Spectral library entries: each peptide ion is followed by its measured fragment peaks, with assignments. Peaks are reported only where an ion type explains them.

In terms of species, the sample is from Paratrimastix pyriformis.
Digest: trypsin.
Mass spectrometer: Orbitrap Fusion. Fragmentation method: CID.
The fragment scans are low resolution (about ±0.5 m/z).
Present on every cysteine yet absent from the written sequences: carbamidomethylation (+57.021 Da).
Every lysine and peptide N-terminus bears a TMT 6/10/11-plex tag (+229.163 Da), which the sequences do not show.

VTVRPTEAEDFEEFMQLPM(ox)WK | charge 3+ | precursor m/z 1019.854
403.76|529 "y4(2+)"
460.35|456 "y5(2+)"
562.28|472 "y2"
664.40|1926 "b10(2+)"
782.35|492 "b5"
802.35|422 "b12(2+)"
806.43|4412 "y4"
807.47|1826 "y4 iso1"
855.56|473 "a6"
867.02|1633 "b13(2+)"
919.57|1409 "y5"
940.32|1246 "b14(2+)"
988.30|1722 "y13(2+)"
994.61|400 "b7-H2O"
1006.45|1934 "b15(2+)"
1047.54|271 "y6"
1070.34|6572 "b16(2+)"
1126.96|10000 "b17(2+)"
1327.74|375 "b10"
1328.78|315 "b10 iso1"
1731.01|355 "y11"
1733.00|271 "b13"
Chance of being right: 99%

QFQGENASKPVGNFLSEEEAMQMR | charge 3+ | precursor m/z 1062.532
358.21|4173 "b1"
505.27|2860 "b2"
633.29|3133 "b3"
636.21|4224 "y5"
724.79|9982 "b9(2+)"
765.26|4263 "y6"
819.34|3877 "b5"
820.52|2482 "b5 iso1"
823.35|10000 "b11(2+)"
851.58|2583 "b12(2+)"
894.41|4427 "y7"
895.45|2560 "y7 iso1"
908.32|3038 "b13(2+)"
982.31|6262 "b14(2+)"
1004.52|2867 "b7"
1038.86|6604 "b15(2+)"
1091.56|4159 "b8 or y17(2+)"
1110.43|5384 "y9"
1111.39|4381 "y9 iso1"
1223.55|2911 "y10"
1276.11|7750 "b19(2+)"
1506.56|5388 "b23(2+)"
1541.78|4674 "y13"
1737.80|6483 "y15"
Chance of being right: 99%

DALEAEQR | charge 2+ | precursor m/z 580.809
303.30|4624 "y2"
345.28|1204 "b1"
373.28|1141 "y6(2+)"
416.32|952 "b2"
432.21|837 "y3"
503.22|2761 "y4"
571.94|10000 "parent-H2O(2+)"
658.27|3269 "b4"
729.35|3542 "b5"
745.38|1052 "y6"
816.41|1465 "y7"
858.45|6426 "b6"
986.46|1168 "b7"
Chance of being right: 99%

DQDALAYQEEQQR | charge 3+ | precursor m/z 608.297
175.19|375 "y1"
303.27|1765 "y2"
386.69|2693 "b5(2+)"
400.30|762 "y6-H2O(2+)"
409.21|922 "y6(2+)"
414.22|356 "y3-NH3"
422.20|3833 "b6(2+)"
431.24|2074 "y3"
473.37|826 "b2"
490.86|3420 "y7(2+)"
503.81|4468 "b7(2+)"
526.10|1208 "y8(2+)"
543.16|649 "y4-NH3"
560.13|3135 "y4"
561.19|957 "y4 iso1"
567.93|876 "b8(2+)"
582.91|401 "y9(2+)"
588.30|1017 "b3"
602.41|588 "parent-H2O(3+)"
632.39|4756 "b9(2+)"
659.24|2473 "b4"
660.32|594 "b4 iso1"
672.14|883 "y5-NH3"
689.19|3828 "y5"
690.35|803 "y5 iso1"
696.63|956 "b10(2+)"
772.33|3401 "b5"
773.46|619 "b5 iso1"
817.31|2932 "y6"
818.32|504 "y6 iso1"
824.87|1362 "b12(2+)"
843.53|10000 "b6"
963.37|850 "y7-NH3"
980.36|1824 "y7"
1006.52|1862 "b7"
1007.59|525 "b7 iso1"
1051.39|367 "y8"
1134.60|457 "b8"
Chance of being right: 99%